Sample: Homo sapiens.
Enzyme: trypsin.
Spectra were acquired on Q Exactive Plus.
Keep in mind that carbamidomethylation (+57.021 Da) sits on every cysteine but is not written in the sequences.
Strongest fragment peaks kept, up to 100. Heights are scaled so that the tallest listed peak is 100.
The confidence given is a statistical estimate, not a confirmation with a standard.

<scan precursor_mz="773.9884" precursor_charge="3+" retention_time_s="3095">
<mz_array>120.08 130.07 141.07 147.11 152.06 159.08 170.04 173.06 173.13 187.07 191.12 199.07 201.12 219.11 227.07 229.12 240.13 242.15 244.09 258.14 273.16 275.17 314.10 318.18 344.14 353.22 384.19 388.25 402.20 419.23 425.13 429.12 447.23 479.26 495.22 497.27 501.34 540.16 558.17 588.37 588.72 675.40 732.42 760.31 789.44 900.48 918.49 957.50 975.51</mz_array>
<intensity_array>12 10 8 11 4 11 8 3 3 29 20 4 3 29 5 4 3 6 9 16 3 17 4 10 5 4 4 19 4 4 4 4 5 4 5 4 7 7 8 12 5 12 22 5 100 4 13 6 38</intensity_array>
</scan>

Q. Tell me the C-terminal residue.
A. That is lysine (K).

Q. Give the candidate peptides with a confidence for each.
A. AFVEDS(+79.97)EDEDGAGEGGSSLLQK, high

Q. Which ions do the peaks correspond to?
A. 120.08: imm. F | 147.11: y1 | 159.08: int. GE-CO | 173.06: int. DG | 173.13: int. SL-CO | 187.07: int. GE | 191.12: a2 | 201.12: int. SL | 219.11: b2 | 229.12: int. VE | 242.15: int. LQ | 244.09: int. DGA | 258.14: y2-NH3 | 275.17: y2 | 318.18: b3 | 344.14: int. VED | 388.25: y3 | 419.23: a4 | 447.23: b4 | 479.26: y10-H2O++ | 501.34: y4 | 588.37: y5 | 675.40: y6 | 732.42: y7 | 760.31: b7-H3PO4 | 789.44: y8 | 900.48: y9-H2O | 918.49: y9 | 957.50: y10-H2O | 975.51: y10

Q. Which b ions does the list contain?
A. b2, b3 and b4.

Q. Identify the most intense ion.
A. At m/z 789.44: y8, corresponding to the last 8 residues (GGSSLLQK), charge 1+.

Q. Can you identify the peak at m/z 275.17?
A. m/z: 275.17 | Ion: y2 | Description: the last 2 residues (QK), charge 1+